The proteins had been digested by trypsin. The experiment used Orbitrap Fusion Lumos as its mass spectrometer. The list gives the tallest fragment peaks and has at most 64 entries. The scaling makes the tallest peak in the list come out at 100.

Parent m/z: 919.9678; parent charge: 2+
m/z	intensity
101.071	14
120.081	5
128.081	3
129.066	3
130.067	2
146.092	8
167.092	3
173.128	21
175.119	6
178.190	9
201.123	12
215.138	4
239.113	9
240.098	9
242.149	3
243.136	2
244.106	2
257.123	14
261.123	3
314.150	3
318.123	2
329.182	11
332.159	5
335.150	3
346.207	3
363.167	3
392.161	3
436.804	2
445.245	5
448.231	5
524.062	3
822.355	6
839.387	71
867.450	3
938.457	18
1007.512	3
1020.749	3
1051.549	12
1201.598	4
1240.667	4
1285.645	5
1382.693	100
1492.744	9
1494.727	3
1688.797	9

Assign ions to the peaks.
y11 1382.69; y6 839.39; a2 173.13; y7 938.46; int. QQ 257.12; Q immonium 101.07; y8 1051.55; b2 201.12; b3 329.18; y12-H2O 1492.74; y6-NH3 822.36; y1 175.12; y10 1285.65; int. PSF 332.16; F immonium 120.08; int. PSFL 445.25; y3 448.23; int. LQ 242.15; int. PY 261.12; y2 335.15; y14-H2O 2+ 867.45; int. PSF-H2O 314.15; int. PYM 392.16; y2-NH3 318.12

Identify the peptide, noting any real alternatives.
SLQQPSFLVPYMLC(+57.02)R
Reliability: near certain

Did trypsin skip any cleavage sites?
Zero missed sites.